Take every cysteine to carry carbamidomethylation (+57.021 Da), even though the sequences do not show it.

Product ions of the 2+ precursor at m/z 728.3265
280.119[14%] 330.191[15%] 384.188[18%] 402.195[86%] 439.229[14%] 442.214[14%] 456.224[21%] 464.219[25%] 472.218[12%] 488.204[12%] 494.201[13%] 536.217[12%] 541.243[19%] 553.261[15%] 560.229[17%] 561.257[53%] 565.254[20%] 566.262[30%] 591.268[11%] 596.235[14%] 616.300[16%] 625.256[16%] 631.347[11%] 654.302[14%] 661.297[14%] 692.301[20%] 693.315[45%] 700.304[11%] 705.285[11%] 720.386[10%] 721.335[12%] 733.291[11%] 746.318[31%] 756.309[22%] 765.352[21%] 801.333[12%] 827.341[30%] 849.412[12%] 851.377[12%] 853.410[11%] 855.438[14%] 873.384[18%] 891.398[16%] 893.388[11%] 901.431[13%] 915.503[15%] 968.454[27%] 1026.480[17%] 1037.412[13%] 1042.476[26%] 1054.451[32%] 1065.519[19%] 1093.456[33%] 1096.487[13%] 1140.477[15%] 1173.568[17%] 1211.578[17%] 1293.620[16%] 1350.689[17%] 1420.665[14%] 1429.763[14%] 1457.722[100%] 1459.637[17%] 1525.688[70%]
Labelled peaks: 402.20 y4, 565.25 y5, 693.32 y6, 1042.48 y9, 561.26 b5, 692.30 b6, 891.40 b8, 1054.45 b9, 384.19 y4-H2O, 1140.48 y10-NH3, 746.32 b7-NH3, 873.38 b8-H2O, 1037.41 b9-NH3, 494.20 internal MAQY
Suggested sequence: NLADFMAQYPATN, probability 99%
Chemical formula: C64H94N16O21S | Error: -7.9 ppm | Bonds covered: 6 of 12 | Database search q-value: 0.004

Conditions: Peptides were generated by digestion with trypsin. Acquired on timsTOF Pro.